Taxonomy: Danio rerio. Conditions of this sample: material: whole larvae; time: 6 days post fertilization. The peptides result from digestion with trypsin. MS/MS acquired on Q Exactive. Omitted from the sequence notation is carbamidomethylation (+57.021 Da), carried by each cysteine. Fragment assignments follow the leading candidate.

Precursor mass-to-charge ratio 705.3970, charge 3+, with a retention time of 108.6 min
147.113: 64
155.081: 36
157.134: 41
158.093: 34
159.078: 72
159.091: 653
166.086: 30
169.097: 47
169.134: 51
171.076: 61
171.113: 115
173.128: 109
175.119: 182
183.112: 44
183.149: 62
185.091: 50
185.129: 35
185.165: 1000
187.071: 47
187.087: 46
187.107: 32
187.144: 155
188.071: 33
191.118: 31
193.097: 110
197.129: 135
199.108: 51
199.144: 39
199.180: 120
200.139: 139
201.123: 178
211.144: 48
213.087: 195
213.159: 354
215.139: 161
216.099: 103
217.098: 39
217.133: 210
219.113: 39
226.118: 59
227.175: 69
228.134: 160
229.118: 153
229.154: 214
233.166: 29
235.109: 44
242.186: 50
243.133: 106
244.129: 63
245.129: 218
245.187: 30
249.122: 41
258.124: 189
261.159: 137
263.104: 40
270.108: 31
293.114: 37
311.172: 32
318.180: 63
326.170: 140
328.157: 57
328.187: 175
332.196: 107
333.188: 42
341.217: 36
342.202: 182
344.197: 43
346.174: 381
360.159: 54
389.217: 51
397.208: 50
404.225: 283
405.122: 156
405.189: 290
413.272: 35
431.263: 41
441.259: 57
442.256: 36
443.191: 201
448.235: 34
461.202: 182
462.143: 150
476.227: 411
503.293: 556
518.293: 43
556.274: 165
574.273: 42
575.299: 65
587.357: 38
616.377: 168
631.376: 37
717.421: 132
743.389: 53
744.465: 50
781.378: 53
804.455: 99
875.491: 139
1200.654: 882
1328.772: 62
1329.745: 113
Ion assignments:
y1-NH3: 158.09
y1: 175.12
a2: 185.17
b2: 213.16
IDP internal: 326.17
b3: 328.19
y3: 333.19
PFT internal: 346.17
PLDA internal: 397.21
y4: 404.23
DPFT internal: 461.20
y5: 503.29
PFTIK internal: 587.36
y6: 616.38
y7: 717.42
y8: 804.46
y9: 875.49
y12: 1200.65
Candidate sequences:
#1 VIDPFTIKPLDASTIVASAR (firm, 99%)
Modifications: none | Formula: C96H160N24O29 | Precursor mass error: -4.3 ppm | Bonds covered: 11 of 19 | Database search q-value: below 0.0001 | Source protein: transketolase (tktb, Q6PHI8) | Organism: Danio rerio | Neutral mass: 2113.169 Da | Residues the ladder does not order: V1-I2, P4-K8, P9-D11, S18-A19